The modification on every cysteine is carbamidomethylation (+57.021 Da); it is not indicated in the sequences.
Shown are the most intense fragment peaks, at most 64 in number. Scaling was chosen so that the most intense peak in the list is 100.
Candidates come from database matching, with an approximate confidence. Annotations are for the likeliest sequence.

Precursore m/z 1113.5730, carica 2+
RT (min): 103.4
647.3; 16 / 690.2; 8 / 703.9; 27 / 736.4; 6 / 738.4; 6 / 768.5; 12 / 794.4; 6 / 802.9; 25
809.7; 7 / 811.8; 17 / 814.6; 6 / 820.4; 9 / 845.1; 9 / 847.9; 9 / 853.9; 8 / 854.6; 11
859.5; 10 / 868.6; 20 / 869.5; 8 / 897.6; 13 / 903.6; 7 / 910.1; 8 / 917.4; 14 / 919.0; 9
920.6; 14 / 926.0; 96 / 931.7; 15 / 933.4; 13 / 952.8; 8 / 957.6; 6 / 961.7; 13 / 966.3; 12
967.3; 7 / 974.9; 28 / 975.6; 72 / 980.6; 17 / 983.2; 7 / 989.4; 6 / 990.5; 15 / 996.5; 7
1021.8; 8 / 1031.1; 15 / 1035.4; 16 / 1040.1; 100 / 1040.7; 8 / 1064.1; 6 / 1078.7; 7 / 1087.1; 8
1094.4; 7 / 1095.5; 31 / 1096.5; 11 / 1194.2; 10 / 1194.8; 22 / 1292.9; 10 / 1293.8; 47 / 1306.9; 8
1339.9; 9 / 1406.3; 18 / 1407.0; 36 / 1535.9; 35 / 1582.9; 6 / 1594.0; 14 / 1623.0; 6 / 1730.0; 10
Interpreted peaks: 820.4 [y7], 933.4 [y8 +I], 1594.0 [y14], 1730.0 [y15 +K(+8.01)], 1064.1 [y19++], 980.6 [b9], 1095.5 [b10 +D], 1194.8 [b11 +V], 1293.8 [b12 +V], 1407.0 [b13 +I], 1535.9 [b14 +E], 768.5 [b14++], 1623.0 [b15 +S], 868.6 [b16++ +I], 926.0 [b17++ +D], 975.6 [b18++ +V], 1040.1 [b19++ +E], 1078.7 [b10-NH3], 952.8 [a9], 1096.5 [b10 isotope]
Call: VGPQDK(+8.01)PLHDVVIESIDVEE - very high
Monoisotopic mass: 2225.1307 Da; Precursor error: +0.3 ppm; From protein: Putative peptidyl-prolyl cis-trans isomerase (SAV0954, Q99VD4); Position in protein: 178-197; Organism: Staphylococcus aureus; Order not fixed by the main ion series: G2-D5, P7-H9

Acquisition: The sample was obtained from Staphylococcus aureus subsp. aureus str. Newman. The protein sample was treated with trypsin for digestion. For these spectra the fragmentation method was CID. Fragments were measured at unit resolution, so match them within 0.5 m/z.